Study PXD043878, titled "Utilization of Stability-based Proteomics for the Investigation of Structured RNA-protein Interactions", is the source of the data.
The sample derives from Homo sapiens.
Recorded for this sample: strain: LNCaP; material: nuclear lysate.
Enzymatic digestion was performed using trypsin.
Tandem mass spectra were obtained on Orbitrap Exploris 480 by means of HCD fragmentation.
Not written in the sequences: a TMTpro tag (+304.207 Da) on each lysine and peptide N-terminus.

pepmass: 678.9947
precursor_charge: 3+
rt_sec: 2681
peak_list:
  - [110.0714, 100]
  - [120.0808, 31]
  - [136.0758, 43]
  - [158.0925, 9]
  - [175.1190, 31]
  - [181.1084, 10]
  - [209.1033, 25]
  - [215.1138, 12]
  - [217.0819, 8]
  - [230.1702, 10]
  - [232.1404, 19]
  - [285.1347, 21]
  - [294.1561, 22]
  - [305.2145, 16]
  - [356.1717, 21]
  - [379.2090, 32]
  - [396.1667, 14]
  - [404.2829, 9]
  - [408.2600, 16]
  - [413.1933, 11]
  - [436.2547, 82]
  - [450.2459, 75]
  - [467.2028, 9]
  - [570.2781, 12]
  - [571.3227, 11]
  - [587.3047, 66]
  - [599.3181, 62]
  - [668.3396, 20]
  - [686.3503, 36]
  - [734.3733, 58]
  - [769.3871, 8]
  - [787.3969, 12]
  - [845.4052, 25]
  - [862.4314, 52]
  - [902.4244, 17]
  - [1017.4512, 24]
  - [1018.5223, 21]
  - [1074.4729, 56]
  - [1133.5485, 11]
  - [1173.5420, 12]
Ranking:
#1 MYSTDDGVQFHAFGR (secure)
Modified residues: only the fixed ones
Chemical formula: C84[13C]7H132N22[15N]2O27S
Precursor mass error: +1.6 ppm
Bonds covered: 14 of 14
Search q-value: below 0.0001
Stretches of unproven order: none
Assigned peaks: 175.12 y1 +R | 232.14 y2 +G | 379.21 y3 +F | 450.25 y4 +A | 587.30 y5 +H | 294.16 y5^2 | 734.37 y6 +F | 862.43 y7 +Q | 1018.52 y9 +GV | 1133.55 y10 +D | 436.25 b1 +M | 599.32 b2 +Y | 686.35 b3 +S | 787.40 b4 +T | 902.42 b5 +D | 1017.45 b6 +D | 1074.47 b7 +G | 1173.54 b8 +V | 158.09 y1-NH3 | 215.11 y2-NH3 | 570.28 y5-NH3 | 845.41 y7-NH3 | 668.34 b3-H2O | 769.39 b4-H2O | 408.26 a1 | 571.32 a2 | 181.11 internal HA-CO | 209.10 internal HA | 217.08 internal TD | 285.13 internal FH | 356.17 internal FHA | 413.19 internal QFH | 110.07 imm H | 120.08 imm F | 136.08 imm Y | 305.21 whole tag